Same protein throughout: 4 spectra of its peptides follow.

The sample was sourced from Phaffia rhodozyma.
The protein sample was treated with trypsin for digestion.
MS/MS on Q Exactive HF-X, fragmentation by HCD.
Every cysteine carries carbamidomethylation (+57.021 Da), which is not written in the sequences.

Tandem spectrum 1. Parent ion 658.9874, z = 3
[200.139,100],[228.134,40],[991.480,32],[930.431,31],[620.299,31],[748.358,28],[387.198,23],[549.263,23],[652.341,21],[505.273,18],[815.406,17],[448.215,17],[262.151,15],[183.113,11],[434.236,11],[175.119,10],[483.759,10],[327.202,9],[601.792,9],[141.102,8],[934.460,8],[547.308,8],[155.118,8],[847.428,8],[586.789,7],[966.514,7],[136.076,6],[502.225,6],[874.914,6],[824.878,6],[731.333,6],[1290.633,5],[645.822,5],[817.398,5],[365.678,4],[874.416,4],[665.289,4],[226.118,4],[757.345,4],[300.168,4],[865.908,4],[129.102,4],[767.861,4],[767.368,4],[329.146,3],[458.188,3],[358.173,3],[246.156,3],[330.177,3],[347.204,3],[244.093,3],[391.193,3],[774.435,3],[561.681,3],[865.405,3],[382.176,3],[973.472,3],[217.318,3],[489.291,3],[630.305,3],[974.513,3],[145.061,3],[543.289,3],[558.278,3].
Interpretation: NIVDNEGK[GG]GSVQATGESR [very high]
Annotation: 145.061 int(GS); 175.119 y1; 200.139 a2; 228.134 b2; 244.093 int(NE); 262.151 y2; 300.168 int(GK[GG]); 327.202 b3; 329.146 int(VDN); 358.173 int(QATG); 365.678 y7-H2O²⁺; 387.198 int(K[GG]GS); 391.193 y3; 448.215 y4; 458.188 int(VDNE); 549.263 y5; 620.299 y6; 645.822 y12²⁺; 731.333 y7-NH3; 748.358 y7; 767.368 y14²⁺; 824.878 y15²⁺; 847.428 y8; 865.405 y16-H2O²⁺; 865.908 y16-NH3²⁺; 874.416 y16²⁺; 874.914 y16²⁺ M+1; 934.460 y9; 973.472 y10-H2O; 991.480 y10; 1290.633 y12

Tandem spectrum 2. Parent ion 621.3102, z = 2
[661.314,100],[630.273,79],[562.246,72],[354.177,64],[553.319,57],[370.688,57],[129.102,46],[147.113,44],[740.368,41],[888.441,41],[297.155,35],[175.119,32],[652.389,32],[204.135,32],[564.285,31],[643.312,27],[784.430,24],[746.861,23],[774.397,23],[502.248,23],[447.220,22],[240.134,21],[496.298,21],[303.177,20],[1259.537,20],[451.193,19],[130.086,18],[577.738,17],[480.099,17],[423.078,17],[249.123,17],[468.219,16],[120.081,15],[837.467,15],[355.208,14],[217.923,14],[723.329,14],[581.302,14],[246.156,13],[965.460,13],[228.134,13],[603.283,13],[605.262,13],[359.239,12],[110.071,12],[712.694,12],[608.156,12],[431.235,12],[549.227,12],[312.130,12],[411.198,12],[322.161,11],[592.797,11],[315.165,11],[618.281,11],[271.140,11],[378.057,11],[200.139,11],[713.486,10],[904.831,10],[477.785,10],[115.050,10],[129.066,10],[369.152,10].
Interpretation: [Gln->pyro-Glu]-QK[GG]NIVDNEGK [very high]
Annotation: 129.102 y1-H2O; 130.086 y1-NH3; 147.113 y1; 204.135 y2; 315.165 y3-H2O; 354.177 b2; 447.220 y4; 451.193 b3-NH3; 468.219 b3; 562.246 y5; 581.302 b4; 661.314 y6; 774.397 y7; 888.441 y8

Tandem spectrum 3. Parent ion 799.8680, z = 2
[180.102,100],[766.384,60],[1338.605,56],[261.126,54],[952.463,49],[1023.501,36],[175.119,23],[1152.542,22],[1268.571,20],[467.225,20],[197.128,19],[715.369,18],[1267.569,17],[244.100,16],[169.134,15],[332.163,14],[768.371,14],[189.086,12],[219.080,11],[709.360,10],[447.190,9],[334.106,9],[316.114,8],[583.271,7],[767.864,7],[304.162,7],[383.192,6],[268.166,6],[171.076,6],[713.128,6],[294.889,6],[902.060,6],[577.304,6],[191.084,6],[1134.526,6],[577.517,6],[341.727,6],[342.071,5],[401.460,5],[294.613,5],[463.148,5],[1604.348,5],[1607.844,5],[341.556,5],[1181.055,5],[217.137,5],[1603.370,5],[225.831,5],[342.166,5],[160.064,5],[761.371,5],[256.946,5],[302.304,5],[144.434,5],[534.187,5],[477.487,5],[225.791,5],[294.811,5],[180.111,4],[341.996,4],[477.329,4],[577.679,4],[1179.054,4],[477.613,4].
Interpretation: LM[Oxidation]ADEAWGK[GG]YER [very high]
Annotation: 175.119 y1; 191.084 int(M[Oxidation]A-CO); 197.128 b2-CH4SO; 219.080 int(M[Oxidation]A); 261.126 b2; 268.166 b3-CH4SO; 304.162 y2; 316.114 int(ADE); 332.163 b3; 334.106 int(M[Oxidation]AD); 383.192 b4-CH4SO; 447.190 b4; 463.148 int(M[Oxidation]ADE); 467.225 y3; 583.271 b6-CH4SO; 709.360 y4; 766.384 y5; 767.864 prec-CH4SO²⁺; 952.463 y6; 1023.501 y7; 1134.526 y8-H2O; 1152.542 y8; 1267.569 y9; 1268.571 y9 M+1; 1338.605 y10

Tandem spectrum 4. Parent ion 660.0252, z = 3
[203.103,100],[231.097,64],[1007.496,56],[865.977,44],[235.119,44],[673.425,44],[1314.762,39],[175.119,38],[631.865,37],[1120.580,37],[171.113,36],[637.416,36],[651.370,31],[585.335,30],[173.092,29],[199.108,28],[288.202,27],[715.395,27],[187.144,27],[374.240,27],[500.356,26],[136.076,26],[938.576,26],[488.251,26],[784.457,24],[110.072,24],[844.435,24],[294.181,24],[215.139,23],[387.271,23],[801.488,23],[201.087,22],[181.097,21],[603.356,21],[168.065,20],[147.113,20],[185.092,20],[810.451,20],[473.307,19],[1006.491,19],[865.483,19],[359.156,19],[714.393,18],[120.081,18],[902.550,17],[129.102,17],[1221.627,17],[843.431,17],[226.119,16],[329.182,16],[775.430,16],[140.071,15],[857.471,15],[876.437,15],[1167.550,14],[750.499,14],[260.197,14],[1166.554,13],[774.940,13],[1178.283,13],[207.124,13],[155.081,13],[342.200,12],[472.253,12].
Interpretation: TEQAPHPTTTLQSLVNLK [very high]
Annotation: 110.072 imm(H); 129.102 y1-H2O; 147.113 y1; 203.103 a2; 231.097 b2; 260.197 y2; 329.182 int(LQS); 359.156 b3; 374.240 y3; 473.307 y4; 673.425 y6; 774.940 y14²⁺; 784.457 y7-NH3; 801.488 y7; 810.451 y15²⁺; 865.483 y16-H2O²⁺; 865.977 y16-NH3²⁺; 1314.762 y12

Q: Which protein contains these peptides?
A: Predicted E3 ubiquitin ligase (A0A0F7SJP4).

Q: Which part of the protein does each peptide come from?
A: TEQAPHPTTTLQSLVNLK (118-135), LMADEAWGKYER (224-235), QKNIVDNEGK (245-254), NIVDNEGKGSVQATGESR (247-264).

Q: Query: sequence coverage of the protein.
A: 7%, that is 50 of 671 residues.